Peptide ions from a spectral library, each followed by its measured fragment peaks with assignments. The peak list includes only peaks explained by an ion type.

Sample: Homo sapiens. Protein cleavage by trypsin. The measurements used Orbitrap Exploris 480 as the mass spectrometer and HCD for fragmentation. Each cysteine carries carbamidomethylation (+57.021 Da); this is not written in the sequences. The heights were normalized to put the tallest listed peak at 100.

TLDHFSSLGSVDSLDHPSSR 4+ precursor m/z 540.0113
175.119; 37 = y(1),
187.144; 45 = a(2),
292.152; 19 = y(5)²⁺,
406.208; 13 = y(7)²⁺,
446.235; 100 = y(4),
449.723; 47 = y(8)²⁺,
467.217; 13 = b(4),
507.237; 91 = y(9)²⁺,
556.771; 34 = y(10)²⁺,
583.295; 54 = y(5),
600.292; 18 = y(11)²⁺,
614.286; 17 = b(5),
619.791; 23 = y(12)-H2O²⁺,
628.797; 66 = y(12)²⁺,
698.321; 37 = y(6),
701.318; 12 = b(6),
770.344; 43 = b(7)-H2O,
788.358; 39 = b(7),
811.399; 18 = y(7),
898.436; 20 = y(8),
958.472; 11 = b(9),
1013.460; 28 = y(9),
1027.484; 14 = b(10)-H2O
Reliability: 99%

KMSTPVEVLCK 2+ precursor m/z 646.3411
147.113; 22 = y(1),
260.143; 19 = b(2),
307.144; 52 = y(2),
326.172; 7 = internal PVE,
420.228; 30 = y(3),
425.241; 11 = internal PVEV,
430.216; 8 = b(4)-H2O,
448.225; 12 = b(4),
519.298; 18 = y(4),
637.336; 16 = precursor-H2O²⁺,
637.834; 22 = precursor-NH3²⁺,
648.339; 13 = y(5),
773.386; 14 = b(7),
844.461; 90 = y(7),
872.455; 19 = b(8),
945.513; 19 = y(8),
985.536; 28 = b(9),
1032.540; 100 = y(9),
1145.566; 11 = b(10),
1163.583; 66 = y(10)
Reliability: 99%

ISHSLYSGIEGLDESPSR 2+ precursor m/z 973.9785
175.119; 6 = y(1),
201.124; 4 = b(2),
225.099; 27 = internal SH,
312.130; 6 = internal SHS,
320.172; 27 = b(3)-H2O,
338.183; 38 = b(3),
359.204; 13 = y(3),
397.221; 6 = a(4),
407.204; 20 = b(4)-H2O,
425.215; 40 = b(4),
446.236; 21 = y(4),
501.247; 4 = internal HSLY,
510.303; 10 = a(5),
520.289; 31 = b(5)-H2O,
538.299; 32 = b(5),
575.279; 26 = y(5),
683.351; 10 = b(6)-H2O,
690.307; 14 = y(6),
701.363; 31 = b(6),
770.382; 9 = b(7)-H2O,
788.392; 14 = b(7),
803.390; 5 = y(7),
827.408; 5 = b(8)-H2O,
845.416; 8 = b(8),
860.412; 34 = y(8),
864.913; 16 = y(16)-H2O²⁺,
873.921; 53 = y(16)²⁺,
908.428; 7 = y(17)-H2O²⁺,
917.437; 19 = y(17)²⁺,
940.491; 4 = b(9)-H2O,
958.500; 13 = b(9),
964.973; 36 = precursor-H2O²⁺,
989.455; 35 = y(9),
1102.537; 13 = y(10),
1159.559; 51 = y(11),
1246.592; 91 = y(12),
1257.642; 6 = b(12),
1372.677; 6 = b(13),
1409.657; 100 = y(13),
1501.724; 5 = b(14),
1522.739; 45 = y(14),
1588.747; 4 = b(15),
1609.775; 57 = y(15)
Reliability: 99%